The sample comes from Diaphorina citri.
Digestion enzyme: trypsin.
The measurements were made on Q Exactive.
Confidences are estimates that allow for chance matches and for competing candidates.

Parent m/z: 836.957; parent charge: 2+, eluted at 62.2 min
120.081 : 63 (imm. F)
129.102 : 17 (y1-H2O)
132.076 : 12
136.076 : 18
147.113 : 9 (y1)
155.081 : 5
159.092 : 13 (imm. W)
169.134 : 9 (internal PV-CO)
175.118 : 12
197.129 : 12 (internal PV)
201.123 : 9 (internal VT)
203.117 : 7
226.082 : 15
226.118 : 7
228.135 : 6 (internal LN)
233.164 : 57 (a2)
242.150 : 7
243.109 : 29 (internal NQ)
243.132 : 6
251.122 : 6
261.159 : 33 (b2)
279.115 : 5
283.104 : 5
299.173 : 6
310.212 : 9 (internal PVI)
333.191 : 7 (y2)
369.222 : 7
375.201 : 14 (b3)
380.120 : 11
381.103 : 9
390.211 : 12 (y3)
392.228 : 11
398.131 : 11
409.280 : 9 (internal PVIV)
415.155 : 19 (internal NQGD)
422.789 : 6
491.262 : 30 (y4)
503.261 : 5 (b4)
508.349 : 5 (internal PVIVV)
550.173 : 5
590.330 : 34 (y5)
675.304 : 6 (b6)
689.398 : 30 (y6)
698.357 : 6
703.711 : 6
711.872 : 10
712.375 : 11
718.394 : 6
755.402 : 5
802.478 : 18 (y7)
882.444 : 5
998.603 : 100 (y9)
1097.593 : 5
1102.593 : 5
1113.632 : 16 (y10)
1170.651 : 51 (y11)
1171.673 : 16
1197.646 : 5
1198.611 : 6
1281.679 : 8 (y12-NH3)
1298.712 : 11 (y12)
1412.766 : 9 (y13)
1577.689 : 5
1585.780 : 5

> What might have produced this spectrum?
FLNQGDPVIVVTGWK
Estimated probability: 99%
Close rivals: n/a

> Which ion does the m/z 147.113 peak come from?
m/z 147.113 corresponds to y1, i.e. the last residue (K), charge 1+.

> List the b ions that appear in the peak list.
b2, b3, b4 and b6.

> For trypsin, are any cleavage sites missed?
Missed sites: 0.

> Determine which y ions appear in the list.
y1, y2, y3, y4, y5, y6, y7, y9, y10, y11, y12 and y13.